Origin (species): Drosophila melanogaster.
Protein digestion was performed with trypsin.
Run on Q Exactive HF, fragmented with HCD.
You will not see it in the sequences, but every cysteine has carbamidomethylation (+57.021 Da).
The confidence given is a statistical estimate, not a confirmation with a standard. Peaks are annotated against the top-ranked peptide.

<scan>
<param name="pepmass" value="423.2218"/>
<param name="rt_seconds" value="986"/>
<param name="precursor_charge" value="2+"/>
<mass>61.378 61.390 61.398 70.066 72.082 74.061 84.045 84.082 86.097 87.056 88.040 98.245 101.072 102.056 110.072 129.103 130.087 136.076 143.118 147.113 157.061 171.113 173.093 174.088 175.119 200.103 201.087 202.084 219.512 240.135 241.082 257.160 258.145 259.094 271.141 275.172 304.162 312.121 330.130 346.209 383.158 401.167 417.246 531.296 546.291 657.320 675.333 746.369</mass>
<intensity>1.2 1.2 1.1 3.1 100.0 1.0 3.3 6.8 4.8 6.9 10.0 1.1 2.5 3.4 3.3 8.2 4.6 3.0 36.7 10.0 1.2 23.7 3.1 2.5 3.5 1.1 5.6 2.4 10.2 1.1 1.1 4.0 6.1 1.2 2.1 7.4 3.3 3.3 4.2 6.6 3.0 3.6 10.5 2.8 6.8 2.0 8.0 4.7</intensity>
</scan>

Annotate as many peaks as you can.
  72.082 imm. V
  84.045 imm. E-H2O
  84.082 imm. K-NH3
  101.072 imm. Q
  102.056 imm. E
  129.103 y1-H2O
  130.087 y1-NH3
  143.118 a2
  147.113 y1
  171.113 b2
  173.093 internal AE-CO
  200.103 internal AQ
  201.087 internal AE
  241.082 internal EE-H2O
  257.160 y2-H2O
  258.145 y2-NH3
  259.094 internal EE
  271.141 internal AAQ
  275.172 y2
  312.121 internal AEE-H2O
  330.130 internal AEE
  346.209 y3
  401.167 internal AEEA
  417.246 y4
  546.291 y5
  657.320 y6-H2O
  675.333 y6
  746.369 y7

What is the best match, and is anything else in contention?
VAEEAAQK (prob. 99%)

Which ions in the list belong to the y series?
y1, y2, y3, y4, y5, y6 and y7.

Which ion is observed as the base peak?
m/z 72.082 is identified as imm. V, representing the immonium ion of valine.

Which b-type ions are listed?
b2.

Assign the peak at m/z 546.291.
m/z 546.291, ion y5, the last 5 residues (EAAQK), charge 1+.